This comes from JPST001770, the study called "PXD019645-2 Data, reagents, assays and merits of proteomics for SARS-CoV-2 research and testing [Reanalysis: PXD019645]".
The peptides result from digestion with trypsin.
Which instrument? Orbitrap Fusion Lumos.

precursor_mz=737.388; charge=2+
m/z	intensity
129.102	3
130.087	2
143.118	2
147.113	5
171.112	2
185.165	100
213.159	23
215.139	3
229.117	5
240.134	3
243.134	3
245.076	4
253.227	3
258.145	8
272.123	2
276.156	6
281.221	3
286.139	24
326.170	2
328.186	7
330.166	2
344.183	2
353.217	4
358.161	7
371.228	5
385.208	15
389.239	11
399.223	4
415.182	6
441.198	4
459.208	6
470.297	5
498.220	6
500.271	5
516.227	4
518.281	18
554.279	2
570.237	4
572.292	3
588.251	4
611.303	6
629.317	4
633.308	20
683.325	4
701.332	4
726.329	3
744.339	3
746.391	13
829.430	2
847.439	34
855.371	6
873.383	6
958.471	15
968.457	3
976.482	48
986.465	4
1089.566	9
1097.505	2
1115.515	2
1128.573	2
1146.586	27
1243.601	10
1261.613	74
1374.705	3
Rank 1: VIDGLETLDELEK (99%)
Calculated monoisotopic mass: 1472.7610 Da
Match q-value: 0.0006
Assigned peaks: 129.102 [y1-18]; 130.087 [y1-17]; 143.118 [internal-GL-28]; 147.113 [y1]; 171.112 [internal-GL]; 185.165 [a2]; 213.159 [b2]; 215.139 [internal-TL]; 229.117 [internal-ID]; 243.134 [internal-LE]; 245.076 [internal-DE]; 258.145 [y2-18]; 276.156 [y2]; 286.139 [internal-IDG]; 326.170 [internal-LET-18]; 328.186 [b3]; 330.166 [internal-TLD]; 344.183 [internal-LET]; 358.161 [internal-LDE]; 371.228 [y3-18]; 385.208 [b4]; 389.239 [y3]; 399.223 [internal-IDGL]; 415.182 [internal-DGLE]; 459.208 [internal-ETLD]; 500.271 [y4-18]; 518.281 [y4]; 633.308 [y5]; 746.391 [y6]; 829.430 [y7-18]; 847.439 [y7]; 958.471 [y8-18]; 976.482 [y8]; 1089.566 [y9]; 1128.573 [y10-18]; 1146.586 [y10]; 1243.601 [y11-18]; 1261.613 [y11]; 1374.705 [y12]